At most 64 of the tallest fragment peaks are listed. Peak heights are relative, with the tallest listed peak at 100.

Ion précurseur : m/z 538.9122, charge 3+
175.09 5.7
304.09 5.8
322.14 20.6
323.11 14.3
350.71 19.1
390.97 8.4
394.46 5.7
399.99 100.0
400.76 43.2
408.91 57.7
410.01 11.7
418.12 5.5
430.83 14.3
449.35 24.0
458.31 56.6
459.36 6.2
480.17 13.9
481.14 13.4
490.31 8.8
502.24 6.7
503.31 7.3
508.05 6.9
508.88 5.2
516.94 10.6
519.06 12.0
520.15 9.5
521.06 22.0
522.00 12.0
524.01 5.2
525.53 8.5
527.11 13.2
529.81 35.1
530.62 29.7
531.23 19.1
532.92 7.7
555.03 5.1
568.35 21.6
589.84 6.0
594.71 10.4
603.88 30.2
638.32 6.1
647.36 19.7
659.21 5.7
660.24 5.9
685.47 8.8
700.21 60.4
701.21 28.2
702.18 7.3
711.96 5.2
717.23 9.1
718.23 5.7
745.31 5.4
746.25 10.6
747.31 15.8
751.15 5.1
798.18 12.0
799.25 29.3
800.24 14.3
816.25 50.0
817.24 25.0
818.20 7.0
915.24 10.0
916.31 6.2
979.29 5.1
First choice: EHGYETVVM(diox)GASFR - 0.90
PTMs: dioxidation on M9
Elemental formula: C69H103N19O24S
Theoretical neutral mass: 1613.7144 Da
Precursor mass error: +0.2 ppm
From protein: Transaldolase B (talB, P0A871)
Location: 215-228
Taxon: Escherichia coli
Peak identities: y1 at 175.09; y2 at 322.14; y4 at 480.17; y6 at 700.21; y6^2 at 350.71; y7 at 799.25; y7^2 at 399.99; b6 at 717.23; b7 at 816.25; b7^2 at 408.91; b8 at 915.24; b8^2 at 458.31; b10^2 at 568.35; b11^2 at 603.88; b12^2 at 647.36; y2-H2O at 304.09; b11-H2O^2 at 594.71; b8-H2O^2 or y8^2 at 449.35; y6 isotope at 701.21; y7 isotope at 800.24; b7 isotope at 817.24; b8 isotope at 916.31

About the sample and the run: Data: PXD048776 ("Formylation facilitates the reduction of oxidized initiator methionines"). This sample is of Escherichia coli origin. The protein sample was treated with trypsin for digestion. The fragments were produced by CID. MS2 resolution: low (0.5 m/z tolerance).